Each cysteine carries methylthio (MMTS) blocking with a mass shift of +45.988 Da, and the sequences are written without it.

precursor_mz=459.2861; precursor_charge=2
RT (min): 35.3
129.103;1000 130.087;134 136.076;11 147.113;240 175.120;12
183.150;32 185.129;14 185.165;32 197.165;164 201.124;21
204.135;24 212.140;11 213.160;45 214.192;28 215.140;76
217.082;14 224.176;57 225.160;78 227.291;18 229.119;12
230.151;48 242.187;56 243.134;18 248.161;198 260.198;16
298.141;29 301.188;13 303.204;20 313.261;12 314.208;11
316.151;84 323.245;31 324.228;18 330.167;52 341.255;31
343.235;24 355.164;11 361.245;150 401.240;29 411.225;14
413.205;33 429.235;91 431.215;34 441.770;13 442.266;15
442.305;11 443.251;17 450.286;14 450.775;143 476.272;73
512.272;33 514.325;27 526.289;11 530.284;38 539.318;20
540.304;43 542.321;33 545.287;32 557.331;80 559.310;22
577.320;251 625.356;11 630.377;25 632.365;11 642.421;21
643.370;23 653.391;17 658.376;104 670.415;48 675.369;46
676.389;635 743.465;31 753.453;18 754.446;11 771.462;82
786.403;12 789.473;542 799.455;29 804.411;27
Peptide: KITVESIK
Confidence: likely
Not ruled out: KSLLDTLK, long shot; KVLTSELK, long shot
Explained peaks under the best match:
m/z 129.103: y1-H2O
m/z 130.087: y1-NH3
m/z 147.113: y1
m/z 201.124: int TV
m/z 214.192: a2
m/z 215.140: int IT
m/z 217.082: int ES
m/z 224.176: b2-H2O
m/z 225.160: b2-NH3
m/z 229.119: int VE
m/z 242.187: b2
m/z 260.198: y2
m/z 298.141: int VES-H2O
m/z 314.208: int ITV
m/z 316.151: int VES
m/z 330.167: int TVE
m/z 343.235: b3
m/z 429.235: int VESI
m/z 442.305: b4
m/z 443.251: int ITVE
m/z 450.286: precursor-H2O^2
m/z 450.775: precursor-NH3^2
m/z 476.272: y4
m/z 557.331: y5-H2O
m/z 658.376: b6
m/z 676.389: y6
m/z 743.465: a7
m/z 753.453: b7-H2O
m/z 771.462: b7
m/z 789.473: y7

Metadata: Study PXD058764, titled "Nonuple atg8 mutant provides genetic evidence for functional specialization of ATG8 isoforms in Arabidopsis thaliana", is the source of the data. Organism: Arabidopsis thaliana. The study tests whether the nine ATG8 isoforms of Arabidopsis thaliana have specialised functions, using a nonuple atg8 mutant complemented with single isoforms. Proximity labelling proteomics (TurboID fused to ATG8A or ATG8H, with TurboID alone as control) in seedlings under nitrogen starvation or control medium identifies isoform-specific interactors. Sample conditions: strain: Col-0; material: seedlings, 7-day-old; extract: streptavidin pull-down of biotinylated proteins, on-bead trypsin digest. Proteins were subjected to digestion with trypsin. Spectra from Orbitrap Exploris 480, fragmentation method HCD.